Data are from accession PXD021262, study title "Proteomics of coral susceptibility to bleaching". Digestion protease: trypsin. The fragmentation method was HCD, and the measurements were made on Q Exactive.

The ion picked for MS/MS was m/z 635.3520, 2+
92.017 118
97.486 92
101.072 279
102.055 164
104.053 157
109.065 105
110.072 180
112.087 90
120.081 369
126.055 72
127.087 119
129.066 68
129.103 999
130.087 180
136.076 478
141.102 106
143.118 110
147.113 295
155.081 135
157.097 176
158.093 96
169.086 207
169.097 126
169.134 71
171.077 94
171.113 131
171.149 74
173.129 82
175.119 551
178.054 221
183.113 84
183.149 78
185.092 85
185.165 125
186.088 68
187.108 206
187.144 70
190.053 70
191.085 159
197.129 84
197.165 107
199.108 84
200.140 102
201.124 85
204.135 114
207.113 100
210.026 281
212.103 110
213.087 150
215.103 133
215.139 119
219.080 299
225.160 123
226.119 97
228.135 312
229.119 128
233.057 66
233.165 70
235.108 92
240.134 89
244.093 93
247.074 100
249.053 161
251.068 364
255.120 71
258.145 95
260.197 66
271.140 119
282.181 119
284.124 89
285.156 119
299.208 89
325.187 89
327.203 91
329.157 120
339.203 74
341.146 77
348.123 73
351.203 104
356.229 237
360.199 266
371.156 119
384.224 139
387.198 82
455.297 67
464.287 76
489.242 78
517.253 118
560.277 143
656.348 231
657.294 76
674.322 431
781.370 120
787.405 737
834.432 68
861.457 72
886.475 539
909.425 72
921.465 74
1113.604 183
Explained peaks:
m/z 175.119: y1 +R
m/z 360.199: y3 +GQ
m/z 489.242: y4 +E
m/z 560.277: y5 +A
m/z 674.322: y6 +N
m/z 787.405: y7 +I
m/z 886.475: y8 +V
m/z 1113.604: y11 +GGL
m/z 157.097: b2 +GV
m/z 271.140: b4 +GG
m/z 384.224: b5 +L
m/z 158.093: y1-NH3
m/z 657.294: y6-NH3
m/z 129.103: a2
m/z 356.229: a5
m/z 228.135: int. GGL
m/z 327.203: int. VIN
m/z 101.072: Imm-Q
m/z 102.055: Imm-E
m/z 112.087: Imm-R-NH3
Rank 1: GVGGLVINAEGQR (confidence 0.99)
Mods: none; Chemical formula: C53H92N18O18; Monoisotopic mass: 1268.6837 Da; Precursor error: +4.5 ppm; Intensity explained: 36%; Observed mass: 1268.689 Da